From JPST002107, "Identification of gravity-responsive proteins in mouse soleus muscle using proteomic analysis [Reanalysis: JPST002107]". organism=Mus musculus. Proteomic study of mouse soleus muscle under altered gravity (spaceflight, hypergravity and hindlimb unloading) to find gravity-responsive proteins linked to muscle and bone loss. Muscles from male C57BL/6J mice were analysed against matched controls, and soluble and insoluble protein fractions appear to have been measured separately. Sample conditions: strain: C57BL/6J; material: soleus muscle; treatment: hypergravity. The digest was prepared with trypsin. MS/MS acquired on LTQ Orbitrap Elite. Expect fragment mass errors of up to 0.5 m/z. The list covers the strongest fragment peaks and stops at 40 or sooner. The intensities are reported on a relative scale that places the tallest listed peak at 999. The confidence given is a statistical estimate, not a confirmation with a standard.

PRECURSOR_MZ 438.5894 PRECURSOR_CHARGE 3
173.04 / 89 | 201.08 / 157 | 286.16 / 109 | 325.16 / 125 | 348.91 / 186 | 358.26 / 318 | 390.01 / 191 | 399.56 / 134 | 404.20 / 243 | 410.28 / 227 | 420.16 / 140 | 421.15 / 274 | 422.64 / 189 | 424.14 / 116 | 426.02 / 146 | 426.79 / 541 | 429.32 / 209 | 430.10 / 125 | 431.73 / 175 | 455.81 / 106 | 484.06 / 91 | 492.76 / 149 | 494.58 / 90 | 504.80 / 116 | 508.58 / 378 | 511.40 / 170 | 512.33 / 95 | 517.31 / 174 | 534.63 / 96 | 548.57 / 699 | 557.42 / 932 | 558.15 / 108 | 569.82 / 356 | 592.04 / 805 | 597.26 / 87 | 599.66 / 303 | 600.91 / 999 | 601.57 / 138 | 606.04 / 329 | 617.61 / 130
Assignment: LSERIPTLQTR - 99%
PTMs: none
Formula: C56H100N18O18
Calculated monoisotopic mass: 1312.7463 Da
Precursor mass error: +0.1 ppm
Bond coverage: 7 of 10
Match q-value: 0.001
Protein: Troponin I, slow skeletal muscle (Tnni1, Q9WUZ5)
Neutral mass: 1312.746 Da
Peptide ends: one end was not made by the enzyme
Matched peaks:
m/z 600.91: y10 2+
m/z 557.42: y9 2+
m/z 358.26: y6 2+
m/z 404.20: y3
m/z 348.91: b6 2+
m/z 517.31: y4
m/z 201.08: b2
m/z 492.76: y8 2+
m/z 399.56: b7 2+
m/z 455.81: b8 2+
m/z 173.04: a2